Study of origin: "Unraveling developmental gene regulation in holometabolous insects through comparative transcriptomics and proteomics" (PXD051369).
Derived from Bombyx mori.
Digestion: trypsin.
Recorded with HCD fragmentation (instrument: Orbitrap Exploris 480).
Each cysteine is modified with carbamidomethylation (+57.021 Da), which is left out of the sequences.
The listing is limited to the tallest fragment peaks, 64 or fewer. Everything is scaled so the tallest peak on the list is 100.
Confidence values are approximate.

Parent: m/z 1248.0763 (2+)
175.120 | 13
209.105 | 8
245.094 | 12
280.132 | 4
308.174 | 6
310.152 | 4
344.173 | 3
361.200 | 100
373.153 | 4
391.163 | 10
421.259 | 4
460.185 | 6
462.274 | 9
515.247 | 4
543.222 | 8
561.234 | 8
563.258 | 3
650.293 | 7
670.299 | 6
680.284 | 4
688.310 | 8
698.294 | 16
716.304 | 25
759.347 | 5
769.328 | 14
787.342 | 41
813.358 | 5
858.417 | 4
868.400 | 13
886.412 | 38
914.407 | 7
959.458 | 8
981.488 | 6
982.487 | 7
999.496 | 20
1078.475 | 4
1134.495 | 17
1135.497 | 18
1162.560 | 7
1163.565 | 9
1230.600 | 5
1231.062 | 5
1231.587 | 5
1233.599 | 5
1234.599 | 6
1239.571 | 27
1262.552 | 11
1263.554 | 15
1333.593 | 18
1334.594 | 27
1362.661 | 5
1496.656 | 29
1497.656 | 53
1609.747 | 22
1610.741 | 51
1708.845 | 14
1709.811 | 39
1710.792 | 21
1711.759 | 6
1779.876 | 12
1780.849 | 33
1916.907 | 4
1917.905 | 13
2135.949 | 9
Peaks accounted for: y1+ = 175.120 | internal HA = 209.105 | b2-H2O+ = 245.094 | internal HAV = 308.174 | internal THA = 310.152 | y2-NH3+ = 344.173 | y2+ = 361.200 | b3-H2O+ = 373.153 | b3+ = 391.163 | internal HAVI = 421.259 | b4-H2O+ = 460.185 | b5-H2O+ = 561.234 | y4+ = 563.258 | y5+ = 650.293 | a6+ = 688.310 | b6-H2O+ = 698.294 | b6+ = 716.304 | a7+ = 759.347 | b7-H2O+ = 769.328 | b7+ = 787.342 | y6+ = 813.358 | a8+ = 858.417 | b8-H2O+ = 868.400 | b8+ = 886.412 | y7+ = 914.407 | b9-H2O+ = 981.488 | b9-H2O+ M+1 = 982.487 | b9+ = 999.496 | y9+ = 1134.495 | y9+ M+1 = 1135.497 | b10+ = 1162.560 | b10+ M+1 = 1163.565 | b11+ = 1233.599 | b11+ M+1 = 1234.599 | parent-NH3++ = 1239.571 | y10+ = 1262.552 | y10+ M+1 = 1263.554 | y11+ = 1333.593 | y11+ M+1 = 1334.594 | y12+ = 1496.656 | y13+ = 1609.747 | y16+ = 1916.907
Top candidate: (+42.01)-YGQSTHAVIYAQGYTYSSDWR, 0.85
Modified residues: acetylation on the N-terminus
Chemical formula: C113H155N29O36